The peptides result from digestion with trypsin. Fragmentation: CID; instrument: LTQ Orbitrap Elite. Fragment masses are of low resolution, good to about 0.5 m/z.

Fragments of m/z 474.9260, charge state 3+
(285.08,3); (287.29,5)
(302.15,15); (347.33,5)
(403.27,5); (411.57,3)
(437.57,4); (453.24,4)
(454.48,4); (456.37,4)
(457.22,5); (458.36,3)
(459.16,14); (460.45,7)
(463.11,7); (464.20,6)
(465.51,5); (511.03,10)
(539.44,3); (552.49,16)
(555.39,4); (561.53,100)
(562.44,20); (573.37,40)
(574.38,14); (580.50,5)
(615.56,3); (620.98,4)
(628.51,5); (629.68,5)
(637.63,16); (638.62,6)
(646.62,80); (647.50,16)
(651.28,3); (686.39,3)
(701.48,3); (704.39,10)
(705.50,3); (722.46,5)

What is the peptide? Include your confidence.
MK[Acetyl]TFTAKPETVK
Match confidence: 98%

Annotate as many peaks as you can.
{"b2": 302.15, "y3": 347.33, "b3": 403.27, "y9(2+)": 511.03, "y10-H2O(2+)": 552.49, "y5-H2O": 555.39, "y10(2+)": 561.53, "y5": 573.37, "y5 13C": 574.38, "y11-H2O(2+)": 637.63, "y11(2+)": 646.62, "b5": 651.28, "y6": 701.48, "b6-H2O": 704.39, "b6-H2O 13C": 705.50, "b6": 722.46}

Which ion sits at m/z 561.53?
The ion y10(2+) accounts for m/z 561.53: the last 10 residues (TFTAKPETVK), charge 2+.